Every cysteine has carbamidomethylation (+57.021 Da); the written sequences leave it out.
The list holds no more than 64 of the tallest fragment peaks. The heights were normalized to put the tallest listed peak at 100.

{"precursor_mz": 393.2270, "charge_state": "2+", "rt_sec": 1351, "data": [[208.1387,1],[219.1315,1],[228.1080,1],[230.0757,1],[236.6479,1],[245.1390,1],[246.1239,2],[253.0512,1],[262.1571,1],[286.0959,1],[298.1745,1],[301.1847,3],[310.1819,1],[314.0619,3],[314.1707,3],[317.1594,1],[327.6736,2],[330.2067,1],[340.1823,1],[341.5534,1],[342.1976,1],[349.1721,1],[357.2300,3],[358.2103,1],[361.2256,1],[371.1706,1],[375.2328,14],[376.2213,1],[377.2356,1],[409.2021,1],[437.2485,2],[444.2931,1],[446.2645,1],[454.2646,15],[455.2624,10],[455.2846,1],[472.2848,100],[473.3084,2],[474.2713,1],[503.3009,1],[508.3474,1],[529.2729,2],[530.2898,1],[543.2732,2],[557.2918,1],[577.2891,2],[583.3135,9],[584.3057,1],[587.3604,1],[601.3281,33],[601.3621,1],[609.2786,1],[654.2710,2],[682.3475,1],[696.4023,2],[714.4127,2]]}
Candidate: ALEPLSR
Posterior probability: 98%
Not ruled out: none
Elemental formula: C34H60N10O11 | Precursor mass error: -6.2 ppm | Bonds covered: 4 of 6 | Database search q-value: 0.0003 | Source protein: Inner membrane protein (CCNA_00072, A0A0H3C2N3) | Position in protein: 160-166 | Stretches of unproven order: L5-R7
Marked peaks: 236.65: y4^2 | 298.17: int. PLS | 314.17: b3 | 357.23: y3-18 | 358.21: y3-17 | 375.23: y3 | 455.26: y4-17 | 472.28: y4 | 583.31: y5-18 | 584.31: y5-17 | 601.33: y5 | 696.40: y6-18 | 714.41: y6

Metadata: Source species: Caulobacter vibrioides NA1000. The sample: strain: NA1000; medium: PYE. The peptides result from digestion with trypsin. Acquisition was done on timsTOF Pro.